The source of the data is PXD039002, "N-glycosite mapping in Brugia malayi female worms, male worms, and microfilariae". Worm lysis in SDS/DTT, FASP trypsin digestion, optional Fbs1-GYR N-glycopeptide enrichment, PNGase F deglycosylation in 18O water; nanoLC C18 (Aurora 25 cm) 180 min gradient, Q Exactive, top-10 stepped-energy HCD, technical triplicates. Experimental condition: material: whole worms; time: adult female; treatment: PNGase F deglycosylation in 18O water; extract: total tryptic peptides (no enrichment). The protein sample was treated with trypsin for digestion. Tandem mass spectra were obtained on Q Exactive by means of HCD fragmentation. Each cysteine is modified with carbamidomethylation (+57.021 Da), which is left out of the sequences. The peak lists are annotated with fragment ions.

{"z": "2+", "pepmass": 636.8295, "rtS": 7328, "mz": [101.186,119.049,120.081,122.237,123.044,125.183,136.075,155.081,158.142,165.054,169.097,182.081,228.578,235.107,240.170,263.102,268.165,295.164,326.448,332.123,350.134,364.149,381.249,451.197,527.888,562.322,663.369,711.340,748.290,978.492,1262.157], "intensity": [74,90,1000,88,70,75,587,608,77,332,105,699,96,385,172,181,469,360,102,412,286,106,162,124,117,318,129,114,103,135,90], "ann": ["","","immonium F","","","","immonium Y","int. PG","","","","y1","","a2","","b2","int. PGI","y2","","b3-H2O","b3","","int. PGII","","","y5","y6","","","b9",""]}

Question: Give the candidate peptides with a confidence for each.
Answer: FDSFLTPGIIY
ID confidence: 0.99

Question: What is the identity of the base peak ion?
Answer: Assignment for m/z 120.081: immonium F, i.e. the immonium ion of phenylalanine.